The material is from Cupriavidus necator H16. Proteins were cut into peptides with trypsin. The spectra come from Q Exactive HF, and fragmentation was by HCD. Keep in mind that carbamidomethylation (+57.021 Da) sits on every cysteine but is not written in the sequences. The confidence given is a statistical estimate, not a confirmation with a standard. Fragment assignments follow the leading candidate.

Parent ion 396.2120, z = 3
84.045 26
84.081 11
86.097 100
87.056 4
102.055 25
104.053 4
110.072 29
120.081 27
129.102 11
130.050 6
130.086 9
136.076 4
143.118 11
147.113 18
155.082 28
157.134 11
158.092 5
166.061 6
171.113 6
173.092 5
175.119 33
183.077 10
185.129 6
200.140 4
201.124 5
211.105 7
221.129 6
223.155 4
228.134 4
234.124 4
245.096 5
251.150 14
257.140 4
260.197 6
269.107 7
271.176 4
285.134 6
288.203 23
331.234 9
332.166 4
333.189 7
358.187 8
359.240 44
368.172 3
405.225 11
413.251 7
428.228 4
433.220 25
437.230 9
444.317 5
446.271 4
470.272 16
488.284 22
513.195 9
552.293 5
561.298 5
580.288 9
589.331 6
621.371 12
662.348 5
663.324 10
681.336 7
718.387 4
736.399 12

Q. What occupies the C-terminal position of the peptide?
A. Arginine, written R.

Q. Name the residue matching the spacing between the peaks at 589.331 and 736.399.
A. The interval measures 147.068 and matches phenylalanine (F), residue mass 147.068.

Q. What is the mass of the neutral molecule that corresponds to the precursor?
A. The neutral mass is 1185.614 Da, from (m/z − 1.00728) × 3.

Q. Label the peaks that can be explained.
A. 175.119 (y1 +R), 288.203 (y2 +L), 359.240 (y3 +A), 488.284 (y4 +E), 589.331 (y5 +T), 736.399 (y6 +F), 437.230 (y7^2 +H), 158.092 (y1-NH3), 271.176 (y2-NH3), 470.272 (y4-H2O), 718.387 (y6-H2O), 428.228 (y7-H2O^2), 183.077 (b2-H2O), 433.220 (b4-H2O), 580.288 (b5-H2O), 681.336 (b6-H2O), 102.055 (a1), 173.092 (a2), 157.134 (internal AL-CO), 185.129 (internal AL), 223.155 (internal LH-CO), 251.150 (internal LH), 257.140 (internal HF-CO), 285.134 (internal HF), 84.045 (immonium E-H2O), 86.097 (immonium L/I), 110.072 (immonium H), 120.081 (immonium F)

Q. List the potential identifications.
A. EALHFTEALR
How sure: almost certain, 99%
Runners-up: none close
Probably mixed in: KGNLLTDLSAR/3 at m/z 396.56, with 333.189 (y3), 413.251 (b4), 446.271 (y4), 561.298 (y5), 662.348 (y6)